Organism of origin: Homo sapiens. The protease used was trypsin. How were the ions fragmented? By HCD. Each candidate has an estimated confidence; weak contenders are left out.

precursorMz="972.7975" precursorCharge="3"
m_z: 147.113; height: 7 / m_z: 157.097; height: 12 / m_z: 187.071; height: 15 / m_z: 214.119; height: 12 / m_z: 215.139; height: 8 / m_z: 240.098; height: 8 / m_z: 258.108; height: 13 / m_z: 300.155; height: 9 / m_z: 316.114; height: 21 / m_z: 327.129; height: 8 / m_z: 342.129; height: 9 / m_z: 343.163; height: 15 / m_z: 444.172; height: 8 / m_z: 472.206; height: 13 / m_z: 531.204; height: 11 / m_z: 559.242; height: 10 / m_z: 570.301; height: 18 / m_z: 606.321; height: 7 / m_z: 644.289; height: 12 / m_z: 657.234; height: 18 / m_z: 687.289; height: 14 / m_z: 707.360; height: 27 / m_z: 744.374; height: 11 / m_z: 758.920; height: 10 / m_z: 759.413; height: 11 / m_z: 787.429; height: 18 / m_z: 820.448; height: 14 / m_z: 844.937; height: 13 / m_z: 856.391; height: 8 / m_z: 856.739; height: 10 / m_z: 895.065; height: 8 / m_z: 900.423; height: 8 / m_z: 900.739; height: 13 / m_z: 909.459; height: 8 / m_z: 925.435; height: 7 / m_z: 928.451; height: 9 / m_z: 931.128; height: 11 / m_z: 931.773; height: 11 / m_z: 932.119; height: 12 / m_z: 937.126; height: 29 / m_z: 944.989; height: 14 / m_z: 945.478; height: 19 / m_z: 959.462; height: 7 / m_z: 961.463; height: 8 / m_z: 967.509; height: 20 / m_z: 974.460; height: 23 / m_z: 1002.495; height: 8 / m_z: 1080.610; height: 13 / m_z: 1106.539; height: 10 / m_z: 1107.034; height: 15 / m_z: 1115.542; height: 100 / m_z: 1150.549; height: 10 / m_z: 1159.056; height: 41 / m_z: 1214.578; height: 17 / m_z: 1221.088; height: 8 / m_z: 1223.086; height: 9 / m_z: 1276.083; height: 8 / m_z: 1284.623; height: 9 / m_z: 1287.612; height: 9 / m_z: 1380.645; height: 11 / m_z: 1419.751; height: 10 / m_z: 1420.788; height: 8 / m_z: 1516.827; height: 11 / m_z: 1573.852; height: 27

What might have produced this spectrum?
  [Carbamyl]-IGEEQSPEDAEDGPPELLFIHGGHTAK	99%

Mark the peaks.
147.113	y1
157.097	b1
187.071	int(GE)
214.119	b2
240.098	int(EQ-H2O)
258.108	int(EQ)
316.114	int(GEE)
342.129	int(PED)
343.163	b3
444.172	int(GEEQ)
472.206	b4
570.301	y6
657.234	int(PEDAED)
687.289	b6
707.360	y7
758.920	y14^2
787.429	y15^2
820.448	y8
844.937	y16^2
909.459	y17^2
944.989	y18^2
967.509	y9
1002.495	y19^2
1080.610	y10
1106.539	y21-H2O^2
1107.034	y21-NH3^2
1115.542	y21^2
1150.549	y22-NH3^2
1159.056	y22^2
1214.578	y23-NH3^2
1223.086	y23^2
1287.612	y24^2
1380.645	y26^2
1516.827	y14
1573.852	y15

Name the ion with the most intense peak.
For m/z 1115.542, the assignment is y21^2: the last 21 residues (PEDAEDGPPELLFIHGGHTAK), charge 2+.

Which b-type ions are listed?
b1, b2, b3, b4 and b6.

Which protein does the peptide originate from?
Histone-binding protein RBBP4 (RBBP4, Q09028), residues 350 to 376.